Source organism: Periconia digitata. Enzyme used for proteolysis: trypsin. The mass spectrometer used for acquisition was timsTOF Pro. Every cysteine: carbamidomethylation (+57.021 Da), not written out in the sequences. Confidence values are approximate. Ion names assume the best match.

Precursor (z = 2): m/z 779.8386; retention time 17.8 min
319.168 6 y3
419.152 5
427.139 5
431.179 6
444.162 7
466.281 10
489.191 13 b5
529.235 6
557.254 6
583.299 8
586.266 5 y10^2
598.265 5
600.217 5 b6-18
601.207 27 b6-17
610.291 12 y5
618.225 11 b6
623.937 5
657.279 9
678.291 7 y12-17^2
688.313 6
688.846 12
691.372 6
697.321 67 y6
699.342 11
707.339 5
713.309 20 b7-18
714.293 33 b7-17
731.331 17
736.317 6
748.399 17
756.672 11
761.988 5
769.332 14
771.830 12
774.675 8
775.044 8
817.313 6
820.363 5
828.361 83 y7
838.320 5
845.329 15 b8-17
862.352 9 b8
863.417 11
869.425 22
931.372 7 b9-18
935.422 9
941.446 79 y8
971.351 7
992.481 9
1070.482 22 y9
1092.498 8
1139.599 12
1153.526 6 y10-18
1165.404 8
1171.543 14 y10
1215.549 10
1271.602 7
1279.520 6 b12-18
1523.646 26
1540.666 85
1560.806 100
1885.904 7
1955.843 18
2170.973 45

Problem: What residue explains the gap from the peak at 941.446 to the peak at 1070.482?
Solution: The gap equals 129.036 and corresponds to glutamate (E), which has a residue mass of 129.043.

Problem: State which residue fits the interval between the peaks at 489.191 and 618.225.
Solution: The difference is 129.034, which corresponds to glutamate (E), residue mass 129.043.

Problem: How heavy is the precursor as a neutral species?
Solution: Using (m/z − 1.00728) × 2, the mass is 1557.663 Da.

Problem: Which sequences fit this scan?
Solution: {"ADSNTEIMSQYGSR": 0.99}

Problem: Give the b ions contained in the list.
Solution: b5, b6 and b8.